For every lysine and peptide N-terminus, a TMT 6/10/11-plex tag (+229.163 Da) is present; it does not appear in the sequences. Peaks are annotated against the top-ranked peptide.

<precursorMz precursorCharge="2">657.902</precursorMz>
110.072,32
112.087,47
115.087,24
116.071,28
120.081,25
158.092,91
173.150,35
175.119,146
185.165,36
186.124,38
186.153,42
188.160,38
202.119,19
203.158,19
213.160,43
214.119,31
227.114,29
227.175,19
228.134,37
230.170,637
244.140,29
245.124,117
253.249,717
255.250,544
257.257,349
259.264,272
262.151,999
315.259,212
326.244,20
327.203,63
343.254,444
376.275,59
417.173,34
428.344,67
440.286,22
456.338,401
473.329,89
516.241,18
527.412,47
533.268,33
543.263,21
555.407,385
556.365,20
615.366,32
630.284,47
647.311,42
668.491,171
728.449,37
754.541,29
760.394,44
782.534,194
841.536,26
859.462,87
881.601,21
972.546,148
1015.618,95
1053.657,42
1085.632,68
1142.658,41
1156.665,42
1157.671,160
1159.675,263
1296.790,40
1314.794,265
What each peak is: imm R-17 112.087, y1-17 158.092, y1 175.119, internal IV-28 185.165, internal NV-28 186.124, internal IV 213.160, internal NV 214.119, internal IN 228.134, whole tag 230.170, y2-18 244.140, y2-17 245.124, y2 262.151, a1 315.259, internal IVI 326.244, internal VIN 327.203, b1 343.254, y4-17 417.173, a2 428.344, internal IVIN 440.286, b2 456.338, y5-17 516.241, a3 527.412, y5 533.268, b3 555.407, y6-17 630.284, y6 647.311, b4 668.491, a5 754.541, y7 760.394, b5 782.534, y8 859.462, b6 881.601, y9 972.546, b8 1053.657, parent 1314.794
Putative IDs:
1. LIVINVGDSR - 99%
Mods: only the fixed ones | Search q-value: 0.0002 | Taxon: Pisum sativum

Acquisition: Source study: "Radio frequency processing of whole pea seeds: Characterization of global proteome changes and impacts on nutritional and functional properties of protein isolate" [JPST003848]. Species of origin: Lathyrus oleraceus subsp. oleraceus. Conditions of this sample: material: seed protein isolate. The protease here was trypsin. The data come from Q Exactive.